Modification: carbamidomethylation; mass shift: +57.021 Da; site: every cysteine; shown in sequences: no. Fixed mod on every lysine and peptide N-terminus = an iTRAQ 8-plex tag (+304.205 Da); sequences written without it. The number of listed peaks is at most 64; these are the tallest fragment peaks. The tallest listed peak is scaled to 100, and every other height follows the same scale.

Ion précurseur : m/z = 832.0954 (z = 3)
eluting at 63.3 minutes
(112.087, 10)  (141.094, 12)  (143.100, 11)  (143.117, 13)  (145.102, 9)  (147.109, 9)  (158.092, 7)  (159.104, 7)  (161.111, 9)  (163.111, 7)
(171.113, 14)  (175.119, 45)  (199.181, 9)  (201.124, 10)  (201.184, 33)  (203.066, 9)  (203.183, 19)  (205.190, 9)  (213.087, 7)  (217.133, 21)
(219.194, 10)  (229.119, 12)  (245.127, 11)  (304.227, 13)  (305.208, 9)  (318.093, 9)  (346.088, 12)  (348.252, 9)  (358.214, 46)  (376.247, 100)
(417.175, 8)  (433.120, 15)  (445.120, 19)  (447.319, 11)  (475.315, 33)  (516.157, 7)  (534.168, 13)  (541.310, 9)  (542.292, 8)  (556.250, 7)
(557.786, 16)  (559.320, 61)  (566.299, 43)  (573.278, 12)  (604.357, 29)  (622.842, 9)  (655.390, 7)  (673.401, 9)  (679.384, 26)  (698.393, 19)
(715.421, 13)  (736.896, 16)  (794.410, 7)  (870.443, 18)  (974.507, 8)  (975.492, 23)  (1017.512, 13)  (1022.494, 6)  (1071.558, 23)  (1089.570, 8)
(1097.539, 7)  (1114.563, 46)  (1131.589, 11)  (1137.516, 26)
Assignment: AVETSDDDLIPFGDRPTVSR [0.99]
Monoisotopic mass: 2493.2654 Da
Cleavages seen: 11 of 19
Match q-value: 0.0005
Neutral mass: 2493.264 Da
Annotation: 175.119 y1, 559.320 y5, 715.421 y6, 358.214 y6++, 1131.589 y10, 566.299 y10++, 622.842 y11++, 679.384 y12++, 736.896 y13++, 794.410 y14++, 376.247 b1, 475.315 b2, 604.357 b3, 1022.494 b7, 1137.516 b8, 158.092 y1-NH3, 245.127 y2-NH3, 541.310 y5-H2O, 542.292 y5-NH3, 698.393 y6-NH3, 870.443 y8-NH3, 1017.512 y9-NH3, 1114.563 y10-NH3, 557.786 y10-NH3++, 348.252 a1, 447.319 a2, 201.124 internal-TV, 203.066 internal-SD, 229.119 internal-VE, 318.093 internal-SDD, 346.088 internal-DDD, 417.175 internal-PFGD, 433.120 internal-SDDD, 573.278 internal-PFGDR, 112.087 R-NH3 immonium, 305.208 intact tag

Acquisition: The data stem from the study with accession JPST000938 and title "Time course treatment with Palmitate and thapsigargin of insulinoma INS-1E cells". Biological source: Rattus rattus. Experimental condition: material: INS-1E insulinoma cells; strain: INS-1E. Digestion: trypsin. Instrument: LTQ Orbitrap Velos (fragmentation by HCD).